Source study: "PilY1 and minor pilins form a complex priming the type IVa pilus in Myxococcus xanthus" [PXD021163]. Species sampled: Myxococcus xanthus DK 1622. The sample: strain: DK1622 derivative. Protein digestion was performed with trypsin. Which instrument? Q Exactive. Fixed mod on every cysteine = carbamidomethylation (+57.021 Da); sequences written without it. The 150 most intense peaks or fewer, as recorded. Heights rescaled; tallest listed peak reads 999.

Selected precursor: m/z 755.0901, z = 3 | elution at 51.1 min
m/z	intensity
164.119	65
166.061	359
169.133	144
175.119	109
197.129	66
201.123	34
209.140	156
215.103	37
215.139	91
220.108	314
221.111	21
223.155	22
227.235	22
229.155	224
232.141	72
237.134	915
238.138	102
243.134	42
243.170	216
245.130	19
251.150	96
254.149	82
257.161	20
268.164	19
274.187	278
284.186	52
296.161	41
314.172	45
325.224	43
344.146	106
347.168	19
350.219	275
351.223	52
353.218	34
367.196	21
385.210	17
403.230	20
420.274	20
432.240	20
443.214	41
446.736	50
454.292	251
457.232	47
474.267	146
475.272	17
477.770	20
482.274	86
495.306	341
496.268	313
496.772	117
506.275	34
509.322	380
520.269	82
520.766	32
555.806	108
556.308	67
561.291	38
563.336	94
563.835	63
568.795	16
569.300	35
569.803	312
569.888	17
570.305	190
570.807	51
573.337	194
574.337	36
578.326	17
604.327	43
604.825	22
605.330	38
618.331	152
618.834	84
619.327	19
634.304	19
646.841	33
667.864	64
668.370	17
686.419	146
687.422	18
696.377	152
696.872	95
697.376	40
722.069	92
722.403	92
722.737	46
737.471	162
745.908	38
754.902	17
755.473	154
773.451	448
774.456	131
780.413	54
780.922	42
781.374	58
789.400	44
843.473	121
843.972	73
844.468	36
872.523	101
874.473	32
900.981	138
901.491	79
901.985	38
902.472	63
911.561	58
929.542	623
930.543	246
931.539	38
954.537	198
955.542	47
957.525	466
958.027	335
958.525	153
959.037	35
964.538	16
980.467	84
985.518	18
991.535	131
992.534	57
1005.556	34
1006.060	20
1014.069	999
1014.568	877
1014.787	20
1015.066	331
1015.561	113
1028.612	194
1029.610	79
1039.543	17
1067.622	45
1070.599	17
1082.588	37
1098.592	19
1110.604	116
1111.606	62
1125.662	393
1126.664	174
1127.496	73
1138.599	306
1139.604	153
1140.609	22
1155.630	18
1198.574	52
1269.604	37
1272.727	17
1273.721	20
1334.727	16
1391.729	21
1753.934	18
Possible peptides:
  VHLLDREQFPVGVSLVAEVR (very high, 99%)
Modifications: none
Theoretical neutral mass: 2262.2485 Da
Mass error: +0.0 ppm
Matched intensity: 70%
Neutral mass: 2262.248 Da
Order not fixed by the main ion series: R6-E7
Peaks accounted for:
mz,ion
175.119,y1
274.187,y2
403.230,y3
474.267,y4
573.337,y5
686.419,y6
773.451,y7
872.523,y8
929.542,y9
1028.612,y10
1125.662,y11
563.336,y11^2
1272.727,y12
843.473,y15^2
900.981,y16^2
957.525,y17^2
1014.069,y18^2
1082.588,y19^2
722.069,y19^3
237.134,b2
350.219,b3
578.326,b5
432.240,b7^2
991.535,b8
496.268,b8^2
1138.599,b9
569.803,b9^2
618.331,b10^2
1334.727,b11
667.864,b11^2
696.377,b12^2
745.908,b13^2
257.161,y2-NH3
1005.556,y18-NH3^2
561.291,b9-NH3^2
780.413,b14-H2O^2
209.140,a2
1110.604,a9
169.133,internal-PV-CO
197.129,internal-PV
201.123,internal-SL
223.155,internal-HL-CO
245.130,internal-FP
251.150,internal-HL
254.149,internal-PVG
353.218,internal-PVGV
238.138,b2 13C
351.223,b3 13C
475.272,y4 13C
496.772,b8^2 13C
563.835,y11^2 13C
570.305,b9^2 13C
570.807,b9^2 13C2
574.337,y5 13C
618.834,b10^2 13C
668.370,b11^2 13C
687.422,y6 13C
722.403,y19^3 13C
722.737,y19^3 13C2
774.456,y7 13C
780.922,b14-H2O^2 13C
843.972,y15^2 13C
844.468,y15^2 13C2
930.543,y9 13C
931.539,y9 13C2
958.027,y17^2 13C
958.525,y17^2 13C2
992.534,b8 13C
1006.060,y18-NH3^2 13C
1014.568,y18^2 13C
1015.066,y18^2 13C2
1015.561,y18^2 13C3
1029.610,y10 13C
1111.606,a9 13C
1126.664,y11 13C
1139.604,b9 13C
1140.609,b9 13C2
1273.721,y12 13C